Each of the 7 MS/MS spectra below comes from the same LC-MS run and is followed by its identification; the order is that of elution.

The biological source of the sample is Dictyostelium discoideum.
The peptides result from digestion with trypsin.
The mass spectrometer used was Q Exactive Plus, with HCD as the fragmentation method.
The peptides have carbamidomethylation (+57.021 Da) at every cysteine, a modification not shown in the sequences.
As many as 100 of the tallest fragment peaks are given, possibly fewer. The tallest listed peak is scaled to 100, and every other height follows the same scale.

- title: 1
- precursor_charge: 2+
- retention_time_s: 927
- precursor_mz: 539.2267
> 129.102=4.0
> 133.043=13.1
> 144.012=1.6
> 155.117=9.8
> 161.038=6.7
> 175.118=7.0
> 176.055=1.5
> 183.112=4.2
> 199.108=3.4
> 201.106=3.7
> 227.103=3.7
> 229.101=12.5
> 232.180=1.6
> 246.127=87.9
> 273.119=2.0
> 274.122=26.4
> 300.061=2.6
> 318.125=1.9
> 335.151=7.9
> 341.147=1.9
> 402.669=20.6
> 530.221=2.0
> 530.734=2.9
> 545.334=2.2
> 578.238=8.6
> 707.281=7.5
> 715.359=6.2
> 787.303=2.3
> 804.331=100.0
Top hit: CLPENECR
Certainty: 0.99
Other candidates: n/a
Cleavages seen: 5 of 7; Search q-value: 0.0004; Protein's organism: Dictyostelium discoideum; Residues whose order the peaks leave open: C1-L2, N5-E6
Marked peaks: {"a1+": 133.043, "y1+": 175.118, "int(PE-CO)": 199.108, "int(PE)": 227.103, "a2+": 246.127, "b2+": 274.122, "y2-NH3+": 318.125, "y2+": 335.151, "int(PEN)": 341.147, "y6++": 402.669, "precursor-H2O++": 530.221, "y4+": 578.238, "y5+": 707.281, "y6-NH3+": 787.303, "y6+": 804.331}

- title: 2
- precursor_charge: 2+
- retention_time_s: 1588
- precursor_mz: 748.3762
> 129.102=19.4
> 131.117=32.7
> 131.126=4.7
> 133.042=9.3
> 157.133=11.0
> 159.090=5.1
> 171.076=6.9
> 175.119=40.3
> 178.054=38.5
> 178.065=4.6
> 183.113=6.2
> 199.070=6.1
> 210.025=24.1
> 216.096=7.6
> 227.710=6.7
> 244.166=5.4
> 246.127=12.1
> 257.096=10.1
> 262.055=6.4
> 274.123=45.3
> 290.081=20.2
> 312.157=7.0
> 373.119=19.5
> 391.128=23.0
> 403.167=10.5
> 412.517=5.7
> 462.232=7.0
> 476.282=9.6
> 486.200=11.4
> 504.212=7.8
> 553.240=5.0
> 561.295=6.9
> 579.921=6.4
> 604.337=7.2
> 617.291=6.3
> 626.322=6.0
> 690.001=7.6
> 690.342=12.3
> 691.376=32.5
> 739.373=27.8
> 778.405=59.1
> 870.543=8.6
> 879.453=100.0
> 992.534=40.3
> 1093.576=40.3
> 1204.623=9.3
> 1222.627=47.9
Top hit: ICETLTSSQTSIR
Certainty: 0.99
Other candidates: n/a
Cleavages seen: 9 of 12; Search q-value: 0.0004; Protein's organism: Dictyostelium discoideum; Residues whose order the peaks leave open: I1-C2, T10-I12
Marked peaks: {"imm(C(cam))": 133.042, "y1+": 175.119, "int(SQ)": 216.096, "a2+": 246.127, "b2+": 274.123, "int(CE)": 290.081, "int(CET-H2O)": 373.119, "int(CET)": 391.128, "b3+": 403.167, "y4+": 476.282, "b4-H2O+": 486.200, "b4+": 504.212, "y5+": 604.337, "b5+": 617.291, "y6+": 691.376, "precursor-H2O++": 739.373, "y7+": 778.405, "y8+": 879.453, "y9+": 992.534, "y10+": 1093.576, "y11-H2O+": 1204.623, "y11+": 1222.627}

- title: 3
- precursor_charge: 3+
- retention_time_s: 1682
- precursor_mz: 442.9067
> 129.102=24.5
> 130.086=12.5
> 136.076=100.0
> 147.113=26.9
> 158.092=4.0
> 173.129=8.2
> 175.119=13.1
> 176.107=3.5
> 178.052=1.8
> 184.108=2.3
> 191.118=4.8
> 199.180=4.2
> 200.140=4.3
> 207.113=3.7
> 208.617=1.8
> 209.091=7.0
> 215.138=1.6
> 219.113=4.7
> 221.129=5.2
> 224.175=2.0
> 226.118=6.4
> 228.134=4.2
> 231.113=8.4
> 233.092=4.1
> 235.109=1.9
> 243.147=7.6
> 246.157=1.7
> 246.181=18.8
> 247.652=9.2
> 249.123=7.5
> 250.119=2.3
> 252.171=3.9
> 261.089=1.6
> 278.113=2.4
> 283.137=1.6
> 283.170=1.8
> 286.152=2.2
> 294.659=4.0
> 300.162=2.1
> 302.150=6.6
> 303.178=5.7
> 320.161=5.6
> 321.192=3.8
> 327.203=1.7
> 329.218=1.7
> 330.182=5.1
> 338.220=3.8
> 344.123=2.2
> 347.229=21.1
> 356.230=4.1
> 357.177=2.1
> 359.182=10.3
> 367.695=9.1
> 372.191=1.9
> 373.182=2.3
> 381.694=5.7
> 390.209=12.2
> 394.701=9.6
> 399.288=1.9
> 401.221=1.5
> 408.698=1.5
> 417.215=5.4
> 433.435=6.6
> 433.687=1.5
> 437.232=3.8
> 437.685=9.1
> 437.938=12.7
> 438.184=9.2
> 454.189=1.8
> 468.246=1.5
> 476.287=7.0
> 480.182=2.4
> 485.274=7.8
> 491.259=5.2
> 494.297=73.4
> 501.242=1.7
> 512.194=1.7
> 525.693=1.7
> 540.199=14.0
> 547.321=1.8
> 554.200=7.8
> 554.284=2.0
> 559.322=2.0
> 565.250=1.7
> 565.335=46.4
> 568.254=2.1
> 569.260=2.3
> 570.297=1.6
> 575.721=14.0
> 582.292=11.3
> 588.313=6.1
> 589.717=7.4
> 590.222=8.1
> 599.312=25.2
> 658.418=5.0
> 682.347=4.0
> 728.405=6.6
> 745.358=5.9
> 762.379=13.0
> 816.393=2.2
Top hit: NKLENYAFTVK
Certainty: 0.99
Other candidates: n/a
Cleavages seen: 9 of 10; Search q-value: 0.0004; Protein's organism: Dictyostelium discoideum; Residues whose order the peaks leave open: N1-K2
Marked peaks: {"y1-H2O+": 129.102, "y1-NH3+": 130.086, "imm(Y)": 136.076, "y1+": 147.113, "int(AF-CO)": 191.118, "int(YA-CO)": 207.113, "int(AF)": 219.113, "int(FT-CO)": 221.129, "b2-NH3+": 226.118, "int(FT-H2O)": 231.113, "int(YA)": 235.109, "b2+": 243.147, "y2+": 246.181, "y4++": 247.652, "int(FT)": 249.123, "int(NY-CO)": 250.119, "int(NY)": 278.113, "y5++": 283.170, "b5++": 300.162, "int(AFT-H2O)": 302.150, "int(AFT)": 320.161, "y3-H2O+": 329.218, "b3-H2O+": 338.220, "y3+": 347.229, "b3+": 356.230, "int(LEN)": 357.177, "b6-NH3++": 373.182, "b6++": 381.694, "b7-NH3++": 408.698, "b7++": 417.215, "precursor-NH3+++": 437.232, "b4-NH3+": 468.246, "y4-H2O+": 476.287, "b4+": 485.274, "y4+": 494.297, "y5-H2O+": 547.321, "y5+": 565.335, "b5-NH3+": 582.292, "b5+": 599.312, "y6+": 728.405, "b6-NH3+": 745.358, "b6+": 762.379, "b7-NH3+": 816.393}

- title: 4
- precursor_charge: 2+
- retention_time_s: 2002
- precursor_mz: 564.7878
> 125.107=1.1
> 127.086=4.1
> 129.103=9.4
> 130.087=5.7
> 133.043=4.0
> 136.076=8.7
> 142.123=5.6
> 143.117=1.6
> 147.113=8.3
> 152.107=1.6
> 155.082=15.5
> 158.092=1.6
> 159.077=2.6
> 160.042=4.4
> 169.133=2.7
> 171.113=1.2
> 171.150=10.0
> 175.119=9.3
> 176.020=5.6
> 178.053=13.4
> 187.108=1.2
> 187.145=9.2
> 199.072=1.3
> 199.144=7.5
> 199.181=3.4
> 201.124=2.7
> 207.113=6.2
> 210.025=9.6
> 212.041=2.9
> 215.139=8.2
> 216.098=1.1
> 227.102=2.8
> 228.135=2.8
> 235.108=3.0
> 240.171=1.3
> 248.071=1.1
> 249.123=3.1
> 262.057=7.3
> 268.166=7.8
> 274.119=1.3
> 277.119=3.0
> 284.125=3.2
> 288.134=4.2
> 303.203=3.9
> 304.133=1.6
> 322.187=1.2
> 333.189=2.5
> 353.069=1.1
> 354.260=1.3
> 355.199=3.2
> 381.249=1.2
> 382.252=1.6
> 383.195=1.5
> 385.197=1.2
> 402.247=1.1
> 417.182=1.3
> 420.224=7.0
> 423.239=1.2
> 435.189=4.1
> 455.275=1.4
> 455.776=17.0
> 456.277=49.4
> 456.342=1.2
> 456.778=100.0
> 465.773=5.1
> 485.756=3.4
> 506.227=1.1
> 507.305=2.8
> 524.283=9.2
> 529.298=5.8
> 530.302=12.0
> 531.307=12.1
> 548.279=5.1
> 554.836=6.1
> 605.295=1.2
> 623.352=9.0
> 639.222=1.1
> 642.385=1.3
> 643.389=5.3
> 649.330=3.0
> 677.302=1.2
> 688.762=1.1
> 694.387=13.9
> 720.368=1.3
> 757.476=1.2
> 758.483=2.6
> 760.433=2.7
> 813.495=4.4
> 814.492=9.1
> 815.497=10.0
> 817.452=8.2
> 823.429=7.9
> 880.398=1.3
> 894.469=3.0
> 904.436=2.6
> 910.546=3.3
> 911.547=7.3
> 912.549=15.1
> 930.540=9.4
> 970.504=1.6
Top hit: ASFEAVTTFR
Certainty: 0.90
Other candidates: n/a
Cleavages seen: 8 of 9; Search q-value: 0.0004; Protein's organism: Dictyostelium discoideum; Residues whose order the peaks leave open: A1-S2
Marked peaks: {"y1-NH3+": 158.092, "b2+": 159.077, "y1+": 175.119, "b3-H2O+": 288.134, "y2+": 322.187, "b4-H2O+": 417.182, "y3+": 423.239, "b4+": 435.189, "y8++": 485.756, "b5+": 506.227, "y4+": 524.283, "b6+": 605.295, "y5+": 623.352, "y6+": 694.387, "y7+": 823.429, "y8+": 970.504}

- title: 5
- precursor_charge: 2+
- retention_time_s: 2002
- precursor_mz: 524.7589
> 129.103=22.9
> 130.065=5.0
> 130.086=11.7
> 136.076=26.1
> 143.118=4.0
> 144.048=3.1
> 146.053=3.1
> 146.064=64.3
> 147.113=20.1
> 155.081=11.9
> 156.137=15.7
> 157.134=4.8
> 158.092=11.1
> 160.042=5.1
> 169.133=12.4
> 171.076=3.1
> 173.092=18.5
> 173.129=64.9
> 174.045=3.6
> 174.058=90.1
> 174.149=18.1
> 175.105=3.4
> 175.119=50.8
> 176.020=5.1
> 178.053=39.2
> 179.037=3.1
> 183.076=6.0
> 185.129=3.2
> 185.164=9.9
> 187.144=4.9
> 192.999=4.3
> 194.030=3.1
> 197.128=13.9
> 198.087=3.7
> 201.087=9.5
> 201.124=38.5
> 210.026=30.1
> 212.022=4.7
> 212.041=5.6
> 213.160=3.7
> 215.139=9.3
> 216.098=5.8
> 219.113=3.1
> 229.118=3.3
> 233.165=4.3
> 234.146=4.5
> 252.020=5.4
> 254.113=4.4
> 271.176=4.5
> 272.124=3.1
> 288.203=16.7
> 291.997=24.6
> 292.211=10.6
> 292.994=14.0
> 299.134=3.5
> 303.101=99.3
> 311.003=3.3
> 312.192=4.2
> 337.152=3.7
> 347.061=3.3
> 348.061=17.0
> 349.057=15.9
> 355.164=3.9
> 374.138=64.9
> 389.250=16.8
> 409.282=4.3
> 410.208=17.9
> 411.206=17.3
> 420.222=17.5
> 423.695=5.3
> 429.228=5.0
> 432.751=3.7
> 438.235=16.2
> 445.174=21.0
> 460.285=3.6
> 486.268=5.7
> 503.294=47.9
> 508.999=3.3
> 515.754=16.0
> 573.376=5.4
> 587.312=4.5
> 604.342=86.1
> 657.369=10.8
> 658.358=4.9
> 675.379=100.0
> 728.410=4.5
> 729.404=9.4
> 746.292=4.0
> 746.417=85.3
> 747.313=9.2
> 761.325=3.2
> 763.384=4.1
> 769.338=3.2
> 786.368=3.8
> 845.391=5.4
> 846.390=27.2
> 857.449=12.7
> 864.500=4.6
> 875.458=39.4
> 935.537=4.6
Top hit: (ac)-MEAATNTLR
Certainty: 0.99
Other candidates: n/a
Cleavages seen: 8 of 8; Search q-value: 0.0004; Protein's organism: Dictyostelium discoideum; Residues whose order the peaks leave open: none
Marked peaks: {"a1+": 146.064, "int(AT-H2O)": 155.081, "y1-NH3+": 158.092, "int(AT)": 173.092, "b1+": 174.058, "y1+": 175.119, "int(EA-H2O)": 183.076, "int(TL-CO)": 187.144, "int(TL-H2O)": 197.128, "int(TN-H2O)": 198.087, "int(EA)": 201.087, "int(TL)": 215.139, "int(TN)": 216.098, "int(EAA-H2O)": 254.113, "y2-NH3+": 271.176, "int(EAA)": 272.124, "y2+": 288.203, "b2+": 303.101, "b3+": 374.138, "y3+": 389.250, "y8-H2O++": 429.228, "y8++": 438.235, "b4+": 445.174, "y4-NH3+": 486.268, "y4+": 503.294, "precursor-H2O++": 515.754, "y5-NH3+": 587.312, "y5+": 604.342, "y6-H2O+": 657.369, "y6-NH3+": 658.358, "y6+": 675.379, "y7-H2O+": 728.410, "y7+": 746.417, "y8-H2O+": 857.449, "y8+": 875.458}

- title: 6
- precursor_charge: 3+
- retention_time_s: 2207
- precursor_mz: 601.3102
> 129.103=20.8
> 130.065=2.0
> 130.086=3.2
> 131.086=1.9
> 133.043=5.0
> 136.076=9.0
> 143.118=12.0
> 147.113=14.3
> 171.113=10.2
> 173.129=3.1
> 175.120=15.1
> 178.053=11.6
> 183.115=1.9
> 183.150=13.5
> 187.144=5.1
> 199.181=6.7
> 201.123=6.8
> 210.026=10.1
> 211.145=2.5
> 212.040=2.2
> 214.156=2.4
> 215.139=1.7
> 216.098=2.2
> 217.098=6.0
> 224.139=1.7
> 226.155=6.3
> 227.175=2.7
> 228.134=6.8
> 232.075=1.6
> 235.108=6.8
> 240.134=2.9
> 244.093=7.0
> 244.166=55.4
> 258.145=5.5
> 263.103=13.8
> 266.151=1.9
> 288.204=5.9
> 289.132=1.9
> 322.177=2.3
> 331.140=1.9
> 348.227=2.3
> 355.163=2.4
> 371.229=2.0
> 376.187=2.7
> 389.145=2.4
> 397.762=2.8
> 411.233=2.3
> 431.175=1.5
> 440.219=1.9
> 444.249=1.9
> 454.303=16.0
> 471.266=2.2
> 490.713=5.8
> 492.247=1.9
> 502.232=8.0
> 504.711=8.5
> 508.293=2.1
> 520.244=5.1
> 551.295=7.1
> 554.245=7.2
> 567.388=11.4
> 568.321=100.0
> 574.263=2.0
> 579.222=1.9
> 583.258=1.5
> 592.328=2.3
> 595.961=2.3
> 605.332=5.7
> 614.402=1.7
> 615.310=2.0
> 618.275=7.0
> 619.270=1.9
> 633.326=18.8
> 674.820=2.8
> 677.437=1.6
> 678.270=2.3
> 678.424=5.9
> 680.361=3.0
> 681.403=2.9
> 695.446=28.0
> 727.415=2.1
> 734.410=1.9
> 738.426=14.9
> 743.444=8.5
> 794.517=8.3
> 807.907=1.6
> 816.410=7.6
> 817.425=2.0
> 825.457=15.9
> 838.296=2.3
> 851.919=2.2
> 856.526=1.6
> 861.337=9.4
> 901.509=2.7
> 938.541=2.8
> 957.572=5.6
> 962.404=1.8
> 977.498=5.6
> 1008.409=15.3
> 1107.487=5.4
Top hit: VACKDGDDFVQLPIPK
Certainty: 0.99
Other candidates: n/a
Cleavages seen: 11 of 15; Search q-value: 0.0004; Protein's organism: Dictyostelium discoideum; Residues whose order the peaks leave open: K4-D5, G6-D8, P13-I14
Marked peaks: {"y1-H2O+": 129.103, "y1-NH3+": 130.086, "imm(C(cam))": 133.043, "a2+": 143.118, "y1+": 147.113, "b2+": 171.113, "y2-H2O+": 226.155, "y2+": 244.166, "b3+": 331.140, "y6++": 348.227, "y7++": 397.762, "b8++": 431.175, "y4+": 454.303, "b9++": 504.711, "b10++": 554.245, "y5+": 567.388, "b5+": 574.263, "b11++": 618.275, "b12++": 674.820, "y6-NH3+": 678.424, "y6+": 695.446, "y7+": 794.517, "y14-NH3++": 807.907, "y14++": 816.410, "y15++": 851.919, "b8+": 861.337, "b9+": 1008.409, "b10+": 1107.487}

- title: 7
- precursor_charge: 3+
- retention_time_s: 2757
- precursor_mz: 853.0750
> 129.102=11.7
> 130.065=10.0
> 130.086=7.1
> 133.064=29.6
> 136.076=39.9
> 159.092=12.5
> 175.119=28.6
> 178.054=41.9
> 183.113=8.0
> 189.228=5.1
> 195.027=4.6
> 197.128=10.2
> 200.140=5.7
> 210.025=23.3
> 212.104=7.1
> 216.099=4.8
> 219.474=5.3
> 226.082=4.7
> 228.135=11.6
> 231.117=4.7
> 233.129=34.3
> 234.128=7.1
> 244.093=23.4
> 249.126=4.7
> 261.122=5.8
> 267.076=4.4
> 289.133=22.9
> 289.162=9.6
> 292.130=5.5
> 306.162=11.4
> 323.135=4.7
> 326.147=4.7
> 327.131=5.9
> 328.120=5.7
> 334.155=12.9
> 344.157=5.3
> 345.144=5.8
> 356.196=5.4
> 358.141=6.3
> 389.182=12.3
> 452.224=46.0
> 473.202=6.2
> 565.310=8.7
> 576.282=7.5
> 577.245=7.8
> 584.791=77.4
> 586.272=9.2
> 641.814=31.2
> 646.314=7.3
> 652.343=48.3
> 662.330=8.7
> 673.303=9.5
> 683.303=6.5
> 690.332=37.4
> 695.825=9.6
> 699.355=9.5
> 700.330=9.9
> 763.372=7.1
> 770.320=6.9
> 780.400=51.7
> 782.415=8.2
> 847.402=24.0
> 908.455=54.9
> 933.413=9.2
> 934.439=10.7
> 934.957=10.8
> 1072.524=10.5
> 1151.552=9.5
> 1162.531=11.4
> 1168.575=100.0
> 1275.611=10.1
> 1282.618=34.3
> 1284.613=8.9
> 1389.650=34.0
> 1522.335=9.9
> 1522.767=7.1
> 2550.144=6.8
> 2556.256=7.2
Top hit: WFENIDQTQLNPYQQSIYNR
Certainty: 0.99
Other candidates: n/a
Cleavages seen: 14 of 19; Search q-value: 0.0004; Protein's organism: Dictyostelium discoideum; Residues whose order the peaks leave open: W1-F2, E3-N4, D6-Q7, T8-Q9, P12-Y13
Marked peaks: {"imm(Y)": 136.076, "imm(W)": 159.092, "y1+": 175.119, "int(NI-CO)": 200.140, "int(NP)": 212.104, "int(QS)": 216.099, "int(EN-H2O)": 226.082, "int(NI)": 228.135, "int(PY-CO)": 233.129, "int(EN)": 244.093, "int(PY)": 261.122, "y2+": 289.162, "int(YQ)": 292.130, "a2+": 306.162, "int(QQS-H2O)": 326.147, "b2+": 334.155, "int(QQS)": 344.157, "int(QLN)": 356.196, "int(PYQ)": 389.182, "y3+": 452.224, "int(DQTQ)": 473.202, "y4+": 565.310, "y9-NH3++": 576.282, "b4+": 577.245, "y9++": 584.791, "y10++": 641.814, "y5+": 652.343, "a5+": 662.330, "b5-NH3+": 673.303, "b5+": 690.332, "y6-NH3+": 763.372, "y6+": 780.400, "precursor-NH3+++": 847.402, "y7+": 908.455, "b7+": 933.413, "y15++": 934.439, "y9-NH3+": 1151.552, "b9+": 1162.531, "y9+": 1168.575, "b10+": 1275.611, "y10+": 1282.618, "b11+": 1389.650}